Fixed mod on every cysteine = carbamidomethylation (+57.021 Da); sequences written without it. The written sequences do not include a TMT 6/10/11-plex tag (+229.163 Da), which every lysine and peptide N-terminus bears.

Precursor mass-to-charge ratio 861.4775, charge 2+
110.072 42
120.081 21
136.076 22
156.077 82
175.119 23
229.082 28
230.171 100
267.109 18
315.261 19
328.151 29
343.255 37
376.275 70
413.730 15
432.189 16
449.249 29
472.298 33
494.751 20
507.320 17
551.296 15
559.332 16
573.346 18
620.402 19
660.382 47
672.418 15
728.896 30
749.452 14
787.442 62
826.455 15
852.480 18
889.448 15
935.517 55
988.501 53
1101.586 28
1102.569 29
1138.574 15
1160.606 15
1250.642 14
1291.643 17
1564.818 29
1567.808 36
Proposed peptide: LESLDGEELMK
Reliability: 99%
Could also be: n/a
Chemical formula: C69[13C]8H130N14[15N]2O25S | Calculated monoisotopic mass: 1720.9323 Da | Bonds covered: 9 of 10 | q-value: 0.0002 | Protein: RCG57700, isoform CRA_a (Armh3, A6JHK3) | Measured neutral mass: 1720.940 Da | Stretches of unproven order: G6-E7
Fragment matches:
  376.275 y1 +K
  507.320 y2 +M
  620.402 y3 +L
  749.452 y4 +E
  935.517 y6 +GE
  1250.642 y9 +SLD
  343.255 b1 +L
  472.298 b2 +E
  559.332 b3 +S
  672.418 b4 +L
  787.442 b5 +D
  826.455 b6-H2O
  315.261 a1
  852.480 precursor-H2O 2+
  230.171 intact tag

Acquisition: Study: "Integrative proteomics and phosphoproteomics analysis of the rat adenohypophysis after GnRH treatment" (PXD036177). Taxonomy: Rattus norvegicus. Protease used: trypsin. Fragment spectra were generated by HCD and measured on Q Exactive HF.